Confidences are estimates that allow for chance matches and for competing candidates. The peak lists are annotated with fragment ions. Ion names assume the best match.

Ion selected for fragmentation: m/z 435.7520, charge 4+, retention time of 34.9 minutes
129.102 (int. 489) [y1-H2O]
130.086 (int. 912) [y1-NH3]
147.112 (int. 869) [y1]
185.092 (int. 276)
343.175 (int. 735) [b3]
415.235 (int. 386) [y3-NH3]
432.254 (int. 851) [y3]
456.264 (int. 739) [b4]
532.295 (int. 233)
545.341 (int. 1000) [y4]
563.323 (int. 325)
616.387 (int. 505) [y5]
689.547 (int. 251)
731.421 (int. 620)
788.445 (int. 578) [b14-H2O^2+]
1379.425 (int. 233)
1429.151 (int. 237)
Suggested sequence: RGEIVRQIGDALREK, highly likely
Share of listed intensity explained: 76%; Bond coverage: 6 of 14; Taxon: Homo sapiens; Precursor neutral mass: 1738.979 Da

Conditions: The specimen is from Homo sapiens. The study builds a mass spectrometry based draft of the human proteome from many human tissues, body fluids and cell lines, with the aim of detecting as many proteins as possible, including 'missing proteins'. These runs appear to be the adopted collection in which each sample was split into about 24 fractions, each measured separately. The protease used was trypsin. Dissociation method: HCD.